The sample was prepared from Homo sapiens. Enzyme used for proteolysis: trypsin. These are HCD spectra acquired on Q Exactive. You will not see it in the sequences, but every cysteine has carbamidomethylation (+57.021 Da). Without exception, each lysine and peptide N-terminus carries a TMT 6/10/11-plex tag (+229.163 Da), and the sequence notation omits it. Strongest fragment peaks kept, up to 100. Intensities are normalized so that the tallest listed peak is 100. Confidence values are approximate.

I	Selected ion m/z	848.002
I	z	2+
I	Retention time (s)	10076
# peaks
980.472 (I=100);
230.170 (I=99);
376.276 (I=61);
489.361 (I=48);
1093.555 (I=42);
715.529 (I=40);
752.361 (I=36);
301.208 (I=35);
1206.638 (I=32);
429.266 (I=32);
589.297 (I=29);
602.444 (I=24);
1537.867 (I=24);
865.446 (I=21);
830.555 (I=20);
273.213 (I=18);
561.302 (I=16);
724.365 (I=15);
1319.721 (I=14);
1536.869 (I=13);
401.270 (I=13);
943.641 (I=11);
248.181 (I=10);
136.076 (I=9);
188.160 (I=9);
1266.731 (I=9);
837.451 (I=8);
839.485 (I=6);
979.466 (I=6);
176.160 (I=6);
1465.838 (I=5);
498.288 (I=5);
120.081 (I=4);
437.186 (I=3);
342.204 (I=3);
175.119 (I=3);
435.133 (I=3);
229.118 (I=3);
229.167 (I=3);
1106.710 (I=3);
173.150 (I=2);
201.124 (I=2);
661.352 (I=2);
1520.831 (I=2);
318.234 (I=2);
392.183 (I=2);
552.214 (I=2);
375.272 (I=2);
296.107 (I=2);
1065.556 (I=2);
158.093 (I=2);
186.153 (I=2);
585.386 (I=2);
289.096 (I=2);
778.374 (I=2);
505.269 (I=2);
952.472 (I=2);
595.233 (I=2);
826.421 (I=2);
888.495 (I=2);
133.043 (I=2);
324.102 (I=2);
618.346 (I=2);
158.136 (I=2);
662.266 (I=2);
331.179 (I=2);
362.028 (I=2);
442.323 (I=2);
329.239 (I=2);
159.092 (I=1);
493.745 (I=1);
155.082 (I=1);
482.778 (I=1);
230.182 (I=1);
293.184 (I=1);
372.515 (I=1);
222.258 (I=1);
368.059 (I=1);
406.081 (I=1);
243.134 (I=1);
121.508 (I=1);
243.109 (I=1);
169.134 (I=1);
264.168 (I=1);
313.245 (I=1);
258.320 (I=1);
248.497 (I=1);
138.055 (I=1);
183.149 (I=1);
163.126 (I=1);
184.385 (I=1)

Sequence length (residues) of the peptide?
It has 10 residues.

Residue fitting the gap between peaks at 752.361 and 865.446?
Measured gap 113.085 versus residue mass 113.084: a match to leucine or isoleucine (L/I).

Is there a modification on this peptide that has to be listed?
No, none to report.

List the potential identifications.
AQCYIDLIIK
Conf.: high
Other candidates: none close

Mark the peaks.
- 376.28: y1
- 489.36: y2
- 602.44: y3
- 715.53: y4
- 830.56: y5
- 943.64: y6
- 1106.71: y7
- 1266.73: y8
- 301.21: b1
- 429.27: b2
- 589.30: b3
- 752.36: b4
- 865.45: b5
- 980.47: b6
- 1093.56: b7
- 1206.64: b8
- 1319.72: b9
- 273.21: a1
- 401.27: a2
- 561.30: a3
- 724.37: a4
- 837.45: a5
- 952.47: a6
- 1065.56: a7
- 839.49: prec-NH3 2+
- 201.12: int ID-CO
- 229.12: int ID
- 289.10: int QC
- 296.11: int CY-CO
- 324.10: int CY
- 342.20: int IDL
- 392.18: int YID
- 437.19: int CYI
- 505.27: int YIDL
- 552.21: int CYID
- 133.04: C(cam) immonium
- 136.08: Y immonium
- 230.17: cleaved tag

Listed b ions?
b1, b2, b3, b4, b5, b6, b7, b8 and b9.

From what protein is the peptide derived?
Coatomer subunit beta (COPB1, P53618), residues 282 to 291.

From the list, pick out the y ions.
y1, y2, y3, y4, y5, y6, y7 and y8.

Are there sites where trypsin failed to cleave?
The peptide contains none.